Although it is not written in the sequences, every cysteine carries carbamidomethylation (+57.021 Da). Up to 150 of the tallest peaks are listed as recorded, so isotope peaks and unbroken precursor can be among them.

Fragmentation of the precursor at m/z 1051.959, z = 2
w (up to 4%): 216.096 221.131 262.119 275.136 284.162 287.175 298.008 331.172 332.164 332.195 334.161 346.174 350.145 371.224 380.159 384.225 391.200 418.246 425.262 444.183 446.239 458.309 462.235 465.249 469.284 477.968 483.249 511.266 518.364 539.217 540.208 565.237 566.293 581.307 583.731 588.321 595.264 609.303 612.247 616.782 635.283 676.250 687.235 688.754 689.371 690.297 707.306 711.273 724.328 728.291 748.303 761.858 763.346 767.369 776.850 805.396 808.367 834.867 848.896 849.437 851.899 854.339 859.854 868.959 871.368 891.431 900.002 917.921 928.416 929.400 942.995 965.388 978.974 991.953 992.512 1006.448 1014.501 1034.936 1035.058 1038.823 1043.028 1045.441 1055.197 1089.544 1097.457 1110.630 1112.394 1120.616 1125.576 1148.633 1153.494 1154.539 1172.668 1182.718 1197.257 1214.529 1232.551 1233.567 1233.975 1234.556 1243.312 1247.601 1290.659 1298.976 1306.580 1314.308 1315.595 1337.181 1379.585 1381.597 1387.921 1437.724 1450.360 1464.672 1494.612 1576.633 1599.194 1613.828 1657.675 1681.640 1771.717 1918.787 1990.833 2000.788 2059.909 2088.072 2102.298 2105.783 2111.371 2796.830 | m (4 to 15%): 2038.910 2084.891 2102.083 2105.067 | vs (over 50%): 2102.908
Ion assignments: 425.262 [y3], 588.321 [y4], 689.371 [y5], 891.431 [y7], 1006.448 [y8], 1232.551 [y10], 616.782 [y10(2+)], 1379.585 [y11], 690.297 [y11(2+)], 1494.612 [y12], 1657.675 [y13], 1771.717 [y14], 1918.787 [y15], 332.195 [b3], 446.239 [b4], 609.303 [b5], 724.328 [b6], 871.368 [b7], 1097.457 [b9], 1315.595 [y11-CH4SO], 707.306 [b6-NH3], 854.339 [b7-NH3], 418.246 [a4], 581.307 [a5], 2102.908 [parent]
Top hit: IAFNYDM(+15.99)PEDSDTYLHR
Certainty: probable
Theoretical neutral mass: 2101.9051 Da | Explained intensity: 66% | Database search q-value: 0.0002 | From protein: Spliceosome RNA helicase Ddx39b (Ddx39b, Q9Z1N5) | Measured neutral mass: 2101.903 Da | Peptide ends: one end was not made by the enzyme

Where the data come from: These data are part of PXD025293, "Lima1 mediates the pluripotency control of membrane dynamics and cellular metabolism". The sample under study is from Mus musculus. Sample details: treatment: proximity-dependent biotinylation of Lima1 interactors; extract: anti-biotin antibody enrichment of biotinylated peptides. Proteins were digested with trypsin. Spectra from timsTOF Pro. Fragment peaks have been charge-reduced to 1+ wherever their charge could be determined.